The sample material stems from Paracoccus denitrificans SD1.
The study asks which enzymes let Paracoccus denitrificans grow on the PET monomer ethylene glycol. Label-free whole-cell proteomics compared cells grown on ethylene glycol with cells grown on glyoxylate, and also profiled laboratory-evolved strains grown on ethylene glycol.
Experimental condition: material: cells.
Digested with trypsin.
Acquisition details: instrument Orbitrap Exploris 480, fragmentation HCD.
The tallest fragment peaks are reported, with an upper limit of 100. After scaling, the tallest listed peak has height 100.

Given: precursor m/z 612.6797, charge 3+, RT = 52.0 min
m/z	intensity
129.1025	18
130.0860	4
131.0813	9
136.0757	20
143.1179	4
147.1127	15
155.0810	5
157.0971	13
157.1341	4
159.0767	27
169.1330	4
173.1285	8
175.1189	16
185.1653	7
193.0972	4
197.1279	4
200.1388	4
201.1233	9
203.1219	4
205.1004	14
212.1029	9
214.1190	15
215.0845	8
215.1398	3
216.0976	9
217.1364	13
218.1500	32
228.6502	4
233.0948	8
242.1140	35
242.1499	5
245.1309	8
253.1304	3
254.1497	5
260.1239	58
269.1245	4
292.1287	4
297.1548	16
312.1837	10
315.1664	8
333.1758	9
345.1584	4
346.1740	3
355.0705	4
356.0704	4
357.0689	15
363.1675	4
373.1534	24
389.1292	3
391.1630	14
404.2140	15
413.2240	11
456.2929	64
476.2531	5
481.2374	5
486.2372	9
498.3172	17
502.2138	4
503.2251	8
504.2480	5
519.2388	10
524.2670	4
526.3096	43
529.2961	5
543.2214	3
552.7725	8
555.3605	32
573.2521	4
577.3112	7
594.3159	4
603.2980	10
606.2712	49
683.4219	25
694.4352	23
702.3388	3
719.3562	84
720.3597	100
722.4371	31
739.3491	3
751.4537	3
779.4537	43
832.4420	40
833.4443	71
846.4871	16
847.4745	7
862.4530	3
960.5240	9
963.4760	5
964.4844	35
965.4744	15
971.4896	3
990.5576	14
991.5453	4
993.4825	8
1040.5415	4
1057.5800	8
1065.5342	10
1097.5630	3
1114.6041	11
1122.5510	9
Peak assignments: imm Y = 136.0757; y1 = 175.1189; y4 2+ = 228.6502; internal-PVG = 254.1497; internal-GPN = 269.1245; b5 2+ = 312.1837; b3 = 413.2240; y4 = 456.2929; a4 = 498.3172; internal-PNYQ = 503.2251; b4 = 526.3096; y9 2+ = 529.2961; y5 = 555.3605; b10 2+ = 577.3112; y6 = 683.4219; a6 = 694.4352; b6 = 722.4371; a7 = 751.4537; b7 = 779.4537; y7 = 846.4871; y8 = 960.5240; b9 = 990.5576; y9-NH3 = 1040.5415; y9 = 1057.5800; y10-NH3 = 1097.5630; y10 = 1114.6041
Candidate peptides:
#1 RQQIPVGPNYQVPLAR (prob. 99%)
Mods: none
Elemental formula: C82H134N26O22
Monoisotopic mass: 1835.0166 Da
Bond coverage: 11 of 15
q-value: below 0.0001
Observed mass: 1835.017 Da
Stretches of unproven order: R1-Q3, P13-A15